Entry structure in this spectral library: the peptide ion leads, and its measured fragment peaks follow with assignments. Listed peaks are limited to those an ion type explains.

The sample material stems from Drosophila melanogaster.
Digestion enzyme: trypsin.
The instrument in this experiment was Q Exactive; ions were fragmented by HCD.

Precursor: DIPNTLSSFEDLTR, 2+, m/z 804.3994
```text
120.08 [535] Imm-F
175.12 [172] y1
201.12 [430] a2
229.12 [72] b2
276.17 [69] y2
295.14 [260] internal PNT-H2O
313.15 [497] internal PNT
389.25 [219] y3
426.24 [70] internal IPNT
504.28 [138] y4
575.79 [65] y10-H2O++
633.32 [127] y5
681.34 [141] y12-H2O++
681.84 [173] y12-NH3++
690.34 [159] y12++
780.39 [140] y6
867.42 [304] y7
954.45 [1000] y8
1067.54 [331] y9
1168.58 [344] y10
1282.63 [198] y11
1379.68 [166] y12
```
Conf.: 0.99